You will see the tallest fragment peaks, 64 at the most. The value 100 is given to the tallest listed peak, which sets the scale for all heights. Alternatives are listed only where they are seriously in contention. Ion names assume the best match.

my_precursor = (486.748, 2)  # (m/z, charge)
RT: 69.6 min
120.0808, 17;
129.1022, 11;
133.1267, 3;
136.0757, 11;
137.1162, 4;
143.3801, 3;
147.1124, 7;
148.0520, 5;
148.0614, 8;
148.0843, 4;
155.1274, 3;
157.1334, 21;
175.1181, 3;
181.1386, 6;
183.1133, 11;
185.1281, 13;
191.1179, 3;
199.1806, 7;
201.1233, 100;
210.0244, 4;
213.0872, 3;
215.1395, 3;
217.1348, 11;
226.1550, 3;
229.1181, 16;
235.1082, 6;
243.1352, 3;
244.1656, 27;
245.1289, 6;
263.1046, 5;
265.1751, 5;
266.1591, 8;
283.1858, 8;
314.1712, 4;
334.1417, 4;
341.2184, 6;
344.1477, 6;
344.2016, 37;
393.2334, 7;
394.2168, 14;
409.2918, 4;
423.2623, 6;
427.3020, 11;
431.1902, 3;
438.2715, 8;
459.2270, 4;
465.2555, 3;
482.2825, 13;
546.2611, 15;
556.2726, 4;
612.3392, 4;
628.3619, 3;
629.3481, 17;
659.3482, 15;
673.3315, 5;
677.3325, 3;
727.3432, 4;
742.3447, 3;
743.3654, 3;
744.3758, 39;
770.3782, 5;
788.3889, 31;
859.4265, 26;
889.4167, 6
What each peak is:
ion	m/z
a2	201.1233
y6	744.3758
y5	629.3481
immonium F	120.0808
b2	229.1181
y3-17	394.2168
y4	482.2825
y2	283.1858
y2-17	266.1591
y3-18	393.2334
b3	344.1477
y2-18	265.1751
y6-17	727.3432
y1-18	137.1162
internal DFA	334.1417
y1	155.1274
y4-17	465.2555
Peptide call: DLDFAQQK[Label:13C(6)15N(2)] [99%]
Mods: a heavy SILAC label on K8
Elemental formula: C36[13C]6H65N9[15N]2O15
Bonds covered: 5 of 7
Protein: SURP and G-patch domain-containing protein 2 (SUGP2, Q8IX01)
Protein's organism: Homo sapiens

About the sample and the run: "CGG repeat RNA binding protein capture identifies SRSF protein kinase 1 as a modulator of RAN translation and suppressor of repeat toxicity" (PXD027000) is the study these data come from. Sample species: Homo sapiens. Conditions of this sample: strain: HEK293T; material: cells; extract: FLAG pull-down of PP7-tagged RNA. Enzyme: trypsin. Run on Orbitrap Fusion, fragmented with HCD.